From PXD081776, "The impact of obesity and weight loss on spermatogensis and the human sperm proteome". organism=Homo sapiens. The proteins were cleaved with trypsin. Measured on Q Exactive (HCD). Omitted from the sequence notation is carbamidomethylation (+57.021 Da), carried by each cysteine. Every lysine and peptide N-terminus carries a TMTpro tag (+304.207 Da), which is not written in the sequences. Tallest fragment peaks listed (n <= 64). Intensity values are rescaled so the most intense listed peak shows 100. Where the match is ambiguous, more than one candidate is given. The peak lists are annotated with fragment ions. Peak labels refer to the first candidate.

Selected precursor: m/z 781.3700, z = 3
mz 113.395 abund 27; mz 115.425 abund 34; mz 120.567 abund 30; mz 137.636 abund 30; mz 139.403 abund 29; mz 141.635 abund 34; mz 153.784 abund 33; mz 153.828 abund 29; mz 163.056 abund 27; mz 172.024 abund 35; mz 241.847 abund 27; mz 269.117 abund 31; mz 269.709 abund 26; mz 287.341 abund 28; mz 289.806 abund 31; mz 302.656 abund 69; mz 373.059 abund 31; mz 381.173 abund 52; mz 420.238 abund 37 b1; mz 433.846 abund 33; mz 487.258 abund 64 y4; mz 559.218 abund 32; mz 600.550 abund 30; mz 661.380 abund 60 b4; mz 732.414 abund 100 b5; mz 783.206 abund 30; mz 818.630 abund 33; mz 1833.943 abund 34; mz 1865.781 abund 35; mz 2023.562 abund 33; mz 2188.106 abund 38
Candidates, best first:
#1 DLAGAPPGEVVGCFT(ph)PQSR (prob. 60%)
Neutral mass: 2341.088 Da